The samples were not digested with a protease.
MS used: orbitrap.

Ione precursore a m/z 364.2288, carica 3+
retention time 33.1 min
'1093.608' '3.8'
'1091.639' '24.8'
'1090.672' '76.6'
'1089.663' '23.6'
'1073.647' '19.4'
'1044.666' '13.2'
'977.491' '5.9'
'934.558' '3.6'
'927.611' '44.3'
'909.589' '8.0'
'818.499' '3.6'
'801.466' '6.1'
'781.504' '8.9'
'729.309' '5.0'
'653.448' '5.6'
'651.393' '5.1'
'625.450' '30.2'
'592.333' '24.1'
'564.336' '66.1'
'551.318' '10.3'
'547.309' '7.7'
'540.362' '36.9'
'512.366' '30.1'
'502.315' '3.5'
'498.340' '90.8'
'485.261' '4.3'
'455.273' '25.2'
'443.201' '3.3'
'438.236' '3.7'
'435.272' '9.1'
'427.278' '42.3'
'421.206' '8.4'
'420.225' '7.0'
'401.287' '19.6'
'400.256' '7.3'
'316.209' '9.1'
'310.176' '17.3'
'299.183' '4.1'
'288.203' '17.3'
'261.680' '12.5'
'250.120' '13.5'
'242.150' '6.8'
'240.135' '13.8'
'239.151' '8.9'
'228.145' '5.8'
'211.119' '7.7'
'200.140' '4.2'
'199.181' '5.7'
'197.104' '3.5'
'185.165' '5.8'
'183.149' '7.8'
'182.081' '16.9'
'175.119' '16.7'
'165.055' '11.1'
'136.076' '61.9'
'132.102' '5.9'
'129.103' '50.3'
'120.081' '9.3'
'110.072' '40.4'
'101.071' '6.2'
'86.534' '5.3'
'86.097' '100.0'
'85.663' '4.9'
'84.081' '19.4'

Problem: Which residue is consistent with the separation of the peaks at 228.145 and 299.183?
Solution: Gap: 71.038 | Match: alanine (A) | Residue mass: 71.037

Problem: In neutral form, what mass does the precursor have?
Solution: The value is 1089.665 Da, the product of (m/z − 1.00728) and 3.

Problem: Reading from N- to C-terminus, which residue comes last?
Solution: Tyrosine (Y)

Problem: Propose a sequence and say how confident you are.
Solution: ARAKLLQKY
Match confidence: 99%

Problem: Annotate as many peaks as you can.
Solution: 84.081 Imm-K-NH3, 86.097 Imm-L/I, 101.071 Imm-Q, 136.076 Imm-Y, 182.081 y1, 211.119 b2-NH3, 228.145 b2, 261.680 b5-H2O++, 299.183 b3, 310.176 y2, 420.225 y3-H2O, 421.206 y3-NH3, 427.278 b4, 438.236 y3, 512.366 a5, 540.362 b5, 551.318 y4, 625.450 a6, 653.448 b6, 781.504 b7, 1090.672 prec